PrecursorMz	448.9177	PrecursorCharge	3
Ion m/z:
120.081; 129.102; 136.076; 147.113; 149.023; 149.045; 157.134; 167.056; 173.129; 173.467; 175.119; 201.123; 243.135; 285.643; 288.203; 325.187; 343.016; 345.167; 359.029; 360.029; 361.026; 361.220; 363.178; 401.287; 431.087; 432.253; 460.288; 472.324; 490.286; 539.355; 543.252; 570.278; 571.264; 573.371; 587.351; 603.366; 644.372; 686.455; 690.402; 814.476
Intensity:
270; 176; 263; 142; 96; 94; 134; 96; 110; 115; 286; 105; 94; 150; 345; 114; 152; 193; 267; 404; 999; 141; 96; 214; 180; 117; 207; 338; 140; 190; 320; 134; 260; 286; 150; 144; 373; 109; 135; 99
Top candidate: QPHPAGLGDAILR
Estimated confidence: high
PTMs: none
Chemical formula: C59H97N19O17
Monoisotopic mass: 1343.7310 Da
Share of listed intensity explained: 32%
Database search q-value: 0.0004
Measured neutral mass: 1343.731 Da
Residues whose order the peaks leave open: Q1-H3, P4-A5, G6-L7
Assignments: y1 (175.119), b6-H2O(2+) (285.643), y2 (288.203), b3-H2O (345.167), b3 (363.178), y3 (401.287), y4 (472.324), b6-H2O (570.278), b6-NH3 (571.264), y5 (587.351), y6 (644.372), y8 (814.476)

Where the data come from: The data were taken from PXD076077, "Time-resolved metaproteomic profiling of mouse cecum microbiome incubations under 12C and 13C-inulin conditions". Cecal microbial cells incubated anaerobically at 37 °C in 10-fold diluted Gifu medium with 4 g/l inulin or U-13C-inulin; proteins trypsin-digested; label-free DDA LC-MS/MS on Orbitrap Fusion. Enzyme: trypsin. For these measurements the instrument was Orbitrap Fusion and fragmentation was done by HCD.